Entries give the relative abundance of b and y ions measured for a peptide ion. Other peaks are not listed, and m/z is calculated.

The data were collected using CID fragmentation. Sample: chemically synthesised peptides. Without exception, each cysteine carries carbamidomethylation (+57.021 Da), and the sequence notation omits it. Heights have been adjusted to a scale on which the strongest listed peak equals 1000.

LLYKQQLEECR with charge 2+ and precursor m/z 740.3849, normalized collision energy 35
227.175 / 40 = b2
335.150 / 220 = y2
390.239 / 70 = b3
464.192 / 200 = y3
481.722 / 20 = y7++
518.334 / 60 = b4
545.769 / 310 = y8++
593.235 / 300 = y4
627.301 / 920 = y9++
646.392 / 190 = b5
653.329 / 20 = b10++
683.843 / 170 = y10++
706.319 / 330 = y5
774.451 / 80 = b6
834.377 / 470 = y6
887.535 / 110 = b7
962.436 / 1000 = y7
1016.578 / 110 = b8
1090.531 / 200 = y8
1145.620 / 110 = b9
1253.594 / 160 = y9
1305.651 / 30 = b10

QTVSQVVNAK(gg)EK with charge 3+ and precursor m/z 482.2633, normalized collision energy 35
147.113 / 20 = y1
230.114 / 20 = b2
259.650 / 10 = y3++
276.155 / 80 = y2
295.169 / 50 = y4++
352.190 / 290 = y5++
401.725 / 380 = y6++
416.214 / 20 = b4
451.259 / 300 = y7++
515.288 / 120 = y8++
518.293 / 210 = y3
544.273 / 90 = b5
558.804 / 730 = y9++
585.317 / 20 = b10++
589.330 / 200 = y4
608.338 / 310 = y10++
643.341 / 280 = b6
649.839 / 40 = b11++
658.862 / 30 = y11++
703.373 / 1000 = y5
742.409 / 20 = b7
802.442 / 180 = y6
901.510 / 30 = y7

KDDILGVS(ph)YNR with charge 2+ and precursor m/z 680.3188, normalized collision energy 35
244.129 / 310 = b2
289.162 / 100 = y2
359.156 / 380 = b3
444.702 / 90 = y7++
452.225 / 440 = y3
454.710 / 230 = b8++
472.240 / 450 = b4
501.244 / 20 = y8++
558.758 / 50 = y9++
585.324 / 1000 = b5
593.263 / 40 = b10++
616.271 / 100 = y10++
619.224 / 970 = y4
642.346 / 240 = b6
718.292 / 80 = y5
741.414 / 880 = b7
775.313 / 930 = y6
888.398 / 650 = y7
908.412 / 40 = b8
1001.482 / 290 = y8
1071.476 / 30 = b9
1116.509 / 260 = y9
1185.519 / 60 = b10
1231.535 / 240 = y10

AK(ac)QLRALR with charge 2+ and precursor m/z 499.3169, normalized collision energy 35
175.119 / 440 = y1
242.150 / 470 = b2
258.174 / 40 = y4++
288.203 / 100 = y2
314.716 / 20 = y5++
320.200 / 30 = b5++
355.719 / 80 = b6++
359.240 / 340 = y3
370.208 / 220 = b3
378.746 / 130 = y6++
412.261 / 110 = b7++
463.798 / 120 = y7++
483.293 / 100 = b4
515.341 / 20 = y4
628.425 / 50 = y5
639.394 / 230 = b5
710.431 / 250 = b6
756.484 / 50 = y6
823.515 / 1000 = b7

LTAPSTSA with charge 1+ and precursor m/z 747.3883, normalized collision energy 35
278.135 / 20 = y3
286.176 / 20 = b3
462.219 / 1000 = y5
470.261 / 20 = b5
533.257 / 360 = y6
571.309 / 130 = b6
634.304 / 10 = y7
658.341 / 110 = b7

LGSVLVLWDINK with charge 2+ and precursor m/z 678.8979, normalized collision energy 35
258.145 / 30 = b3
261.156 / 190 = y2
357.213 / 130 = b4
374.240 / 210 = y3
444.253 / 10 = y7++
470.297 / 220 = b5
489.267 / 680 = y4
500.795 / 40 = y8++
550.329 / 30 = y9++
569.366 / 450 = b6
593.845 / 20 = y10++
622.356 / 50 = y11++
788.430 / 1000 = y6
868.529 / 330 = b8
887.499 / 740 = y7
983.556 / 170 = b9
1000.583 / 490 = y8
1096.640 / 270 = b10
1099.651 / 60 = y9
1186.683 / 40 = y10
1210.683 / 190 = b11